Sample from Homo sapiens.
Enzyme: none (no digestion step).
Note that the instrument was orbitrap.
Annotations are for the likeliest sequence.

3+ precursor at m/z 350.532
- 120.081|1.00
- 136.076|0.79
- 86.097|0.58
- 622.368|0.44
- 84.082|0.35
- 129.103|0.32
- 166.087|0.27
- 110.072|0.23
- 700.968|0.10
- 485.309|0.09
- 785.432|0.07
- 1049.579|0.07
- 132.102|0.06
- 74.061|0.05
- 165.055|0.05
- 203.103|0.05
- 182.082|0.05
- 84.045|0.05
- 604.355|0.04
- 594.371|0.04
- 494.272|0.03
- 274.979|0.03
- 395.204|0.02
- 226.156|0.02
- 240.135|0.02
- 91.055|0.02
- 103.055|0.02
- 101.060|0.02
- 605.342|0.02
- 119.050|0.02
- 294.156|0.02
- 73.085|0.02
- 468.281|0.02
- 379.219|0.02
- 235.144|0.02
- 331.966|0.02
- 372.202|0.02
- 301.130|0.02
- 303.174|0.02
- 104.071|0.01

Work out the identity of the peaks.
y1 +F 166.087, b5 485.309, b6 +H 622.368, b7 +Y 785.432, b5-NH3 468.281, b6-H2O 604.355, b6-NH3 605.342, b6-NH3^2 303.174, a6 594.371, p 1049.579, internal GVH 294.156, internal HY 301.130, imm(K-NH3) 84.082, imm(L/I) 86.097, imm(H) 110.072, imm(F) 120.081, imm(Y) 136.076

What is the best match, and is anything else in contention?
KSLGVHYVF (confidence 99%)